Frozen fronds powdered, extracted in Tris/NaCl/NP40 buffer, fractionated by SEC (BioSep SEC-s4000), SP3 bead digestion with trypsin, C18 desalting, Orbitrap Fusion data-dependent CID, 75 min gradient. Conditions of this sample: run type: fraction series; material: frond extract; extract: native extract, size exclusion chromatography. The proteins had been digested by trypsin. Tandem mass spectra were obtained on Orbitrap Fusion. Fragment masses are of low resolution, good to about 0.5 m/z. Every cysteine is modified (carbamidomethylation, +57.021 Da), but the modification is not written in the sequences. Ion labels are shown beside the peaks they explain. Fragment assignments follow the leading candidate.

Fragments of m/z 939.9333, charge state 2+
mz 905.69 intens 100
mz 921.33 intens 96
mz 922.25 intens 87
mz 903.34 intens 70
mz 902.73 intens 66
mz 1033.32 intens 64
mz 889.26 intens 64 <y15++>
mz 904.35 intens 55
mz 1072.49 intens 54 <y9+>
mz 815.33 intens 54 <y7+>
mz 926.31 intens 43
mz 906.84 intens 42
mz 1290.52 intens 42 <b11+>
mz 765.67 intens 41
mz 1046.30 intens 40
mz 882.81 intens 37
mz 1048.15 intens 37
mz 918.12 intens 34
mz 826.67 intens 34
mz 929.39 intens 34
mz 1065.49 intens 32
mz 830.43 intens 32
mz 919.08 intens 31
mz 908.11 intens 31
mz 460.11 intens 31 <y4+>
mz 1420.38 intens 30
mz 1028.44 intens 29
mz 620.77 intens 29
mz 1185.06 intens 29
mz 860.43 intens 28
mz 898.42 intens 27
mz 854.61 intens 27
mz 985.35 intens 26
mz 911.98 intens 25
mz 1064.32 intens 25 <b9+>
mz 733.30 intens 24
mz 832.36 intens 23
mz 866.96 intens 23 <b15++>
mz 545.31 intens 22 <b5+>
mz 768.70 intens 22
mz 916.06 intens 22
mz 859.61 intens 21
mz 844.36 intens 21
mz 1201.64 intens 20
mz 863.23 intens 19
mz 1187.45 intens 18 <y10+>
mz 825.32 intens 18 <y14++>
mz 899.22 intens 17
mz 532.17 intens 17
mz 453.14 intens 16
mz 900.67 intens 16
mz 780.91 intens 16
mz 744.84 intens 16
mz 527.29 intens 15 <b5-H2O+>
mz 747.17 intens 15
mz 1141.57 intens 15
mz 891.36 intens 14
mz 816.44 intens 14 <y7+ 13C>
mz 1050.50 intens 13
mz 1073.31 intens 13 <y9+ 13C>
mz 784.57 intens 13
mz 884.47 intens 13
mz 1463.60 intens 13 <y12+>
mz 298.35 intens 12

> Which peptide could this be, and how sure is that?
TKGEEFDEKPEEPSEK
Assignment confidence: confident

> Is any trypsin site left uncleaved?
After K2; 1 in total.

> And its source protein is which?
RanBD1 domain-containing protein (KP509_30G048500, A0A8T2R4B6), residues 196 to 211.

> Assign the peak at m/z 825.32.
Assignment for m/z 825.32: y14++, i.e. the last 14 residues (GEEFDEKPEEPSEK), charge 2+.

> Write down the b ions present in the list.
b5, b9, b11 and b15.